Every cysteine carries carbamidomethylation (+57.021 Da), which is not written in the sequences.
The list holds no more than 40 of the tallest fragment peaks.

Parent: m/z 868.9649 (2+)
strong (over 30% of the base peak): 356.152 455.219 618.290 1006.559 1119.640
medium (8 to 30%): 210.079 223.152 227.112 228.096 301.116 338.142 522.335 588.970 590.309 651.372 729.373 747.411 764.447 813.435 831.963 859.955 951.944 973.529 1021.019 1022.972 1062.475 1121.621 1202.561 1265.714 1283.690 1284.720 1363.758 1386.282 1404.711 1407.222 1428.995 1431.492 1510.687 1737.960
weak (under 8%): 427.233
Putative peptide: (+26.02)-GGSQVYIGNALEYVLK, 0.90
Modified residues: an acetaldehyde adduct on the N-terminus; Share of listed intensity explained: 54%; Organism: Mus musculus; Precursor neutral mass: 1735.915 Da; Residues the ladder does not order: G1-S3, G8-A10, Y13-K16
Fragment assignments:
228.096  b3
338.142  b4-H2O
356.152  b4
455.219  b5
522.335  y4
618.290  b6
651.372  y5
764.447  y6
859.955  parent-H2O++
1006.559  y9
1119.640  y10
1363.758  y12-H2O

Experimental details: The sample originates from Mus musculus. Sample conditions: material: sperm from caudal epididymis; time: 8 weeks old; multiplexed genotypes: Tmem232 knockout and wild type. Protease for the digest: trypsin. The data come from timsTOF Pro. The peak lists were processed by MaxQuant, which moves fragments of known charge to their 1+ m/z.